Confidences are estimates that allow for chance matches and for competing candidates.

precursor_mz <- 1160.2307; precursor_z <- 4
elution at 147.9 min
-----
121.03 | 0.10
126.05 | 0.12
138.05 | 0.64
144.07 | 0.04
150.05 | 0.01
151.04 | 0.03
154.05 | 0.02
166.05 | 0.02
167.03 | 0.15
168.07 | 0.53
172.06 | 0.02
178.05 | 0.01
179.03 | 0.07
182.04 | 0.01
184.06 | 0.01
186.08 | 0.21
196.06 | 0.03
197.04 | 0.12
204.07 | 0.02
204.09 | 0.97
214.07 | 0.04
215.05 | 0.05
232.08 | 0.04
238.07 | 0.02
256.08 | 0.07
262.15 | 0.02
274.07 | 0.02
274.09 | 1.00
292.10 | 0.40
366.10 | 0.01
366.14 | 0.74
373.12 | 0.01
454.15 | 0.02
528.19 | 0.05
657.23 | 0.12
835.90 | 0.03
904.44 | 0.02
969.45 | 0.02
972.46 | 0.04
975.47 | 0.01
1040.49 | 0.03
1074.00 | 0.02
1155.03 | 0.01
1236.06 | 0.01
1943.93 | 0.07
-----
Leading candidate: LC(+57.02)PDC(+57.02)PLLAPLNDSR with an N-glycan of about 2895 Da, composition not settled, taking the precursor as the M+2 isotope peak - 90%
Assigned peaks: 138.05 is HexNAc fragment | 144.07 is HexNAc fragment | 168.07 is HexNAc-2H2O | 186.08 is HexNAc-H2O | 204.09 is HexNAc | 262.15 is y2 | 274.09 is NeuAc-H2O | 292.10 is NeuAc | 366.14 is HexHexNAc | 373.12 is internal C(+57.02)PD | 528.19 is Hex2HexNAc | 657.23 is HexHexNAcNeuAc | 969.45 is b8 | 972.46 is Y1++ | 1040.49 is b9 | 1074.00 is Y2++ | 1155.03 is Y3++ | 1236.06 is Y4++ | 1943.93 is Y1

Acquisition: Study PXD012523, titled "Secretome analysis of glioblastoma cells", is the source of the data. This one is from Homo sapiens. Experimental condition: strain: LN308 glioblastoma cell line; material: conditioned medium (secretome); medium: serum-free DMEM; extract: ethanol-precipitated proteins, tryptic digest. Digest: trypsin. Mass spectrometer Q Exactive, fragmentation HCD.